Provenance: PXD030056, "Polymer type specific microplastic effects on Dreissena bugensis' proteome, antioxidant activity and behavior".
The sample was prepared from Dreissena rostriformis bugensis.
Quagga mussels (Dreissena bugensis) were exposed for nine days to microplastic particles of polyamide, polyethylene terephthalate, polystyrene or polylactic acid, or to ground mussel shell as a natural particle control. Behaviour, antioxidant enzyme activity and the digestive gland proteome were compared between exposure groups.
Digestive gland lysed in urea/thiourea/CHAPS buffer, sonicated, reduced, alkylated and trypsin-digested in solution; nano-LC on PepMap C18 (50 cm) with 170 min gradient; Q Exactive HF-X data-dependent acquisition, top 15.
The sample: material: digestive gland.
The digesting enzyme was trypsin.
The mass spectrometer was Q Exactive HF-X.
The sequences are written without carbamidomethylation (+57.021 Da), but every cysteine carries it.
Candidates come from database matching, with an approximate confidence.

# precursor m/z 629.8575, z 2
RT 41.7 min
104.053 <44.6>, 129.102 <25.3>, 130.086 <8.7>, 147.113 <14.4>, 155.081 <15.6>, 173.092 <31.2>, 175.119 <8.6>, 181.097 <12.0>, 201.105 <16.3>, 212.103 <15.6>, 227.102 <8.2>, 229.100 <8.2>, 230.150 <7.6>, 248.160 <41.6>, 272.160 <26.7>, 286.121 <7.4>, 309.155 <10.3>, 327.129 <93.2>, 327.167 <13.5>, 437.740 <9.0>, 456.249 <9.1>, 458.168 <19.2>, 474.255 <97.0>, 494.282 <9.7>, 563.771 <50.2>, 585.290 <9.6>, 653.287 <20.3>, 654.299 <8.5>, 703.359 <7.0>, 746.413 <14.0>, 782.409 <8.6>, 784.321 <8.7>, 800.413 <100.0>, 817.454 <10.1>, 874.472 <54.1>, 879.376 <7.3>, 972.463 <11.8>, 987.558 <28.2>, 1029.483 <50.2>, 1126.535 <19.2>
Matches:
* TAVLGASAVKGER - 99%
PTMs: none; Molecular formula: C53H95N17O18; Calculated monoisotopic mass: 1257.7041 Da; Precursor mass error: -2.9 ppm; Intensity explained: 22%; Bonds covered: 6 of 12; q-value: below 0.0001; Measured neutral mass: 1257.700 Da; Order taken from the database: T1-A2, S7-E12
Identified fragments:
104.053 <44.6> ?, 129.102 <25.3> ?, 130.086 <8.7> ?, 147.113 <14.4> ?, 155.081 <15.6> b2-H2O, 173.092 <31.2> b2, 175.119 <8.6> y1, 181.097 <12.0> ?, 201.105 <16.3> ?, 212.103 <15.6> ?, 227.102 <8.2> ?, 229.100 <8.2> ?, 230.150 <7.6> ?, 248.160 <41.6> ?, 272.160 <26.7> b3, 286.121 <7.4> ?, 309.155 <10.3> ?, 327.129 <93.2> ?, 327.167 <13.5> ?, 437.740 <9.0> y9++, 456.249 <9.1> ?, 458.168 <19.2> ?, 474.255 <97.0> ?, 494.282 <9.7> y10++, 563.771 <50.2> ?, 585.290 <9.6> ?, 653.287 <20.3> ?, 654.299 <8.5> ?, 703.359 <7.0> ?, 746.413 <14.0> y7, 782.409 <8.6> ?, 784.321 <8.7> ?, 800.413 <100.0> ?, 817.454 <10.1> y8, 874.472 <54.1> y9, 879.376 <7.3> ?, 972.463 <11.8> ?, 987.558 <28.2> y10, 1029.483 <50.2> ?, 1126.535 <19.2> ?